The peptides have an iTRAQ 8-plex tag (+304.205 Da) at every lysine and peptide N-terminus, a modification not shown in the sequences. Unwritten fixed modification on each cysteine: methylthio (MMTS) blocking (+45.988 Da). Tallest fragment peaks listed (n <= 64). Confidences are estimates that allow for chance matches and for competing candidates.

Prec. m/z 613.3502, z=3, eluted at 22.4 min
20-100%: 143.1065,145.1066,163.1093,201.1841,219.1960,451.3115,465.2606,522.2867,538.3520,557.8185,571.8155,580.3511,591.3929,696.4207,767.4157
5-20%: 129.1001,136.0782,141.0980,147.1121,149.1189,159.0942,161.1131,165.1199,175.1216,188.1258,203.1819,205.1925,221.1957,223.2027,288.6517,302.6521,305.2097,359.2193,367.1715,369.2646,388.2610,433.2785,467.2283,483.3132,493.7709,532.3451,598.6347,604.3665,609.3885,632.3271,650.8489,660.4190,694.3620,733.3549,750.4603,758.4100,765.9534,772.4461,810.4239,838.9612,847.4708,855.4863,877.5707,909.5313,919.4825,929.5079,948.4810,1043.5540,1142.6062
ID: RAQGPDGGVSASK
ID confidence: secure, 99%
Mods: only the fixed ones; Elemental formula: C63[13C]14H132N24[15N]2O25; Monoisotopic mass: 1837.0267 Da; Precursor error: +1.1 ppm; Share of listed intensity explained: 31%; Bond coverage: 10 of 12; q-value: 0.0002; From protein: Nicotinate phosphoribosyltransferase (LLUT_LOCUS13875, A0AAV1WTX3); Residues: 178-190; Order not fixed by the main ion series: R1-A2, P5-D6
Labelled peaks:
359.2193  b4++
451.3115  y1
465.2606  b6++
493.7709  b7++
522.2867  b8++
532.3451  b2
538.3520  y2
571.8155  b9++
609.3885  y3
650.8489  b11++
660.4190  b3
694.3620  b12++
696.4207  y4
909.5313  y7
929.5079  b6
1043.5540  b8
1142.6062  b9

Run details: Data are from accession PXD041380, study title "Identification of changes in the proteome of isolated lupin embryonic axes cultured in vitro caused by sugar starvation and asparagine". The study's record names Lupinus albus and Lupinus mutabilis. Sample conditions: material: embryonic axes; time: 96 h in vitro culture; medium: Heller medium. The digest was prepared with trypsin. Data acquired on Q Exactive.